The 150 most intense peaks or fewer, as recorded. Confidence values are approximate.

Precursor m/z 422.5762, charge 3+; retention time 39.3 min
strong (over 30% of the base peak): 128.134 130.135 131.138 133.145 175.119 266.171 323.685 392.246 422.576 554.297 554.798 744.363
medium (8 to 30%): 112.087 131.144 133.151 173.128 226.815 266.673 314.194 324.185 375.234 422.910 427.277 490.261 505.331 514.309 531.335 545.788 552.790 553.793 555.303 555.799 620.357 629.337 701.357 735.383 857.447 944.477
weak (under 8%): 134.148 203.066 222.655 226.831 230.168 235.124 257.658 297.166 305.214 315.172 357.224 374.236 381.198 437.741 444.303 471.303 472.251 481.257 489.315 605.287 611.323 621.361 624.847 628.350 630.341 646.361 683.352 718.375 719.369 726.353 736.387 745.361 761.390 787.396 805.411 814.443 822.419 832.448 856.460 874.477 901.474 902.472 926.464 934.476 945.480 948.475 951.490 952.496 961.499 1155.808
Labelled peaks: 175.119 y1 +R, 444.303 y3 +LR, 222.655 y3(2+), 531.335 y4 +S, 266.171 y4(2+), 646.361 y5 +D, 323.685 y5(2+), 761.390 y6 +D, 381.198 y6(2+), 874.477 y7 +I, 437.741 y7(2+), 392.246 b1 +[TMTpro]-S, 505.331 b2 +I, 620.357 b3 +D, 735.383 b4 +D, 822.419 b5 +S, 314.194 y2-NH3, 427.277 y3-NH3, 514.309 y4-NH3, 257.658 y4-NH3(2+), 628.350 y5-H2O, 629.337 y5-NH3, 315.172 y5-NH3(2+), 744.363 y6-NH3, 856.460 y7-H2O, 857.447 y7-NH3, 422.576 precursor(3+), 203.066 int DS, 357.224 int SLR, 472.251 int DSLR, 112.087 Imm-R-NH3, 305.214 intact tag, 128.134 reporter ion, 130.135 reporter ion, 131.138 reporter ion, 131.144 reporter ion, 133.145 reporter ion, 133.151 reporter ion, 134.148 reporter ion, 266.673 y4(2+) 13C, 324.185 y5(2+) 13C, 422.910 precursor(3+) 13C, 621.361 b3 13C, 630.341 y5-NH3 13C, 736.387 b4 13C, 745.361 y6-NH3 13C
Interpretation: [TMTpro]-SIDDSLRR
Conf.: high
Competing matches: none found
Modifications: a TMTpro tag on the N-terminus
Calculated mass: 1264.7060 Da
Precursor error: +0.6 ppm
Backbone bonds with an ion: 6 of 7

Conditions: The sample was digested using trypsin. The instrument was Orbitrap Fusion Lumos.